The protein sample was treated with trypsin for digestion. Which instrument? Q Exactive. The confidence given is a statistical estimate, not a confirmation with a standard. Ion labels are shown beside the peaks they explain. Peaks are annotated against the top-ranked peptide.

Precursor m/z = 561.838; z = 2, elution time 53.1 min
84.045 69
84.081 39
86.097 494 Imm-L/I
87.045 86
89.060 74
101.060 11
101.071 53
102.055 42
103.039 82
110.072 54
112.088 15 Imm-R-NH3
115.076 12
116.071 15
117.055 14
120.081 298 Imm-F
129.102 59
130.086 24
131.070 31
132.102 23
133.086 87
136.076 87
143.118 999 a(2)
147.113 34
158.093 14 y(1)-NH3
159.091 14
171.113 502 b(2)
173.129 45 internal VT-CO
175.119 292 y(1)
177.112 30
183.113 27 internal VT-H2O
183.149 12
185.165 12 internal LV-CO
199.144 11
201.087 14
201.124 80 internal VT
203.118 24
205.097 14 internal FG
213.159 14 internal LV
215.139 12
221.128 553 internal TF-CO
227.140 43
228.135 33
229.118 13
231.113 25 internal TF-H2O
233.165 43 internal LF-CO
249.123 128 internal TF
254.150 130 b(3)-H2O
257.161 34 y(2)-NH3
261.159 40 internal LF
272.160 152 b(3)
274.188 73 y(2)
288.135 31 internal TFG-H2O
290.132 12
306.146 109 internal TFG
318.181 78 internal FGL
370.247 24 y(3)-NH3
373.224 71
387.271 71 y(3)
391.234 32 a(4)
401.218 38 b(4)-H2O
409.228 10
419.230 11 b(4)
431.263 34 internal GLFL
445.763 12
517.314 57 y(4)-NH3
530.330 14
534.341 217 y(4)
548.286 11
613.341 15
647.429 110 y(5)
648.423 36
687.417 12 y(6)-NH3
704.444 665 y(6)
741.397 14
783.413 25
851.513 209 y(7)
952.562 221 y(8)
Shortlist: {"AVTFGLFLVR": 0.99}
Molecular formula: C55H87N13O12; Calculated monoisotopic mass: 1121.6597 Da; Explained intensity: 82%; Backbone bonds with an ion: 8 of 9; Neutral mass: 1121.661 Da; Stretches of unproven order: A1-V2